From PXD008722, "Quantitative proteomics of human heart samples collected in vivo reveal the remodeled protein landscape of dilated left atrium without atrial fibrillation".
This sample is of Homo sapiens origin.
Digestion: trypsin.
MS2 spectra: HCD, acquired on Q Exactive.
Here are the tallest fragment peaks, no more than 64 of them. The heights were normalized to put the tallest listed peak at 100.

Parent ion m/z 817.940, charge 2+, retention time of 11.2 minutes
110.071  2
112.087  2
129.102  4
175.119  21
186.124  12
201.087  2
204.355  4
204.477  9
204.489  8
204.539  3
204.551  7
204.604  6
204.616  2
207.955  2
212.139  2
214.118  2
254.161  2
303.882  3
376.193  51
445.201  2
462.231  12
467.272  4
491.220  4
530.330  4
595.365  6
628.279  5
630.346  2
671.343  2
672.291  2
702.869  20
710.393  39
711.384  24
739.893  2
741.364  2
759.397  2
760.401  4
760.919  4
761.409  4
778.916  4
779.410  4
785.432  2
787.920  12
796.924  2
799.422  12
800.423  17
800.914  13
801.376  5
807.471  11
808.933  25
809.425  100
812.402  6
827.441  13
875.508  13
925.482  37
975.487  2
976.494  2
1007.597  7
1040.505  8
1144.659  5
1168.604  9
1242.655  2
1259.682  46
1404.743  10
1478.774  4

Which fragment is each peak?
mz,ion
110.071,Imm-H
112.087,Imm-R-NH3
175.119,y(1)
186.124,a(2)
214.118,b(2)
254.161,int. PR
376.193,y(3)
467.272,b(4)
491.220,y(4)
595.365,b(5)
628.279,y(5)
630.346,b(11) 2+
702.869,y(12)-NH3 2+
710.393,b(6)
711.384,y(12) 2+
741.364,y(6)
760.919,y(13) 2+
808.933,precursor-H2O 2+
809.425,precursor-NH3 2+
812.402,y(7)
925.482,y(8)
1007.597,b(9)
1040.505,y(9)
1144.659,b(10)
1168.604,y(10)
1242.655,b(11)-NH3
1259.682,b(11)
1404.743,y(12)-NH3

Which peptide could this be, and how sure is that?
NVPRKDLAIHDNSR
Certainty: secure